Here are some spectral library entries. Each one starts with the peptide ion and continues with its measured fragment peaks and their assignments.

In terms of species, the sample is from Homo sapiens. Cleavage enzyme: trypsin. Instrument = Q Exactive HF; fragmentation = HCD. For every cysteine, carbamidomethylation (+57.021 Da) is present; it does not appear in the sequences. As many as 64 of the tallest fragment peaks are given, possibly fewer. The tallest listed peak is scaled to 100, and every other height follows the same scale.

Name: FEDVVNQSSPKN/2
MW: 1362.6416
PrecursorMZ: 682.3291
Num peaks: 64
101.071 2 Q immonium
104.071 2
112.051 6
120.081 38 F immonium
129.102 4
136.062 4
136.076 3
152.057 3
157.134 2
175.119 2
185.128 2
186.091 3
187.108 8 internal DV-CO
198.087 2
215.103 5 internal DV
218.023 4
218.050 4
219.149 2
242.149 2
243.109 4 internal NQ
245.076 4 internal ED
247.143 3
249.123 29 a2
249.154 2
261.155 9 y2
277.118 24 b2
301.186 6
313.187 13 internal VVN
314.169 4 internal DVV
330.058 2
340.196 2 y3-H2O
341.182 4 y3-NH3
342.177 2 internal VNQ
344.145 4 internal EDV
358.208 100 y3
392.145 50 b3
399.162 2
400.220 5 internal SSPK
443.213 2 internal EDVV
445.242 17 y4
446.185 2
451.229 2
463.218 15 a4
487.251 3
491.213 12 b4
496.251 2
514.259 2 y5-H2O
532.273 6 y5
545.259 2
562.288 3 a5
590.283 3 b5
598.282 2
615.311 2
642.325 2 y6-H2O
643.304 3 y6-NH3
660.332 2 y6
729.353 6
739.339 1
774.369 6 y7
821.347 2
828.419 5
873.439 5 y8
1042.511 3
1087.523 2 y10
Posterior probability: 99%